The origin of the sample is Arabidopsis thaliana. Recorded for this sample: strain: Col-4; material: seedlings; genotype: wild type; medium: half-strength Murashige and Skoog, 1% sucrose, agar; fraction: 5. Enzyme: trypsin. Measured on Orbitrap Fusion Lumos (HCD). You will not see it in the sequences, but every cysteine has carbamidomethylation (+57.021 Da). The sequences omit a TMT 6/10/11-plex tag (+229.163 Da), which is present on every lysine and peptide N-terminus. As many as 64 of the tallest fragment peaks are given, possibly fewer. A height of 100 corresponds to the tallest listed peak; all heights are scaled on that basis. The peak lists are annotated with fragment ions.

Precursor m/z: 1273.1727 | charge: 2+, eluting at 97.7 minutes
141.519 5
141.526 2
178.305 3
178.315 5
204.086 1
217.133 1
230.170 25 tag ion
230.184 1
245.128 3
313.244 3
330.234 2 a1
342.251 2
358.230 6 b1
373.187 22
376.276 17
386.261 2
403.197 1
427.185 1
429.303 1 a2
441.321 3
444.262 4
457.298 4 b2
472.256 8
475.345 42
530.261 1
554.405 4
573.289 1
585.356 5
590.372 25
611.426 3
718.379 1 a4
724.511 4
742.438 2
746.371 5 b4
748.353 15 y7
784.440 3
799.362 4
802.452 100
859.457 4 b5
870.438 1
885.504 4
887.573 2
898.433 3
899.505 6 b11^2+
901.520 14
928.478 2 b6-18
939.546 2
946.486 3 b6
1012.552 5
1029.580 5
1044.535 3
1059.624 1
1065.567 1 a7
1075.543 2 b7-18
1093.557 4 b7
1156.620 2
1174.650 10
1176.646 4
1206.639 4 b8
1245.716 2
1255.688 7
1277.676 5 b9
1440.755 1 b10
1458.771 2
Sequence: QVQ[Deamidated]CISFIAYKPPSFTEA
Certainty: probable, 95%
Elemental formula: C112[13C]8H183N23[15N]2O33S
Monoisotopic mass: 2544.3340 Da
Precursor mass error: -1.2 ppm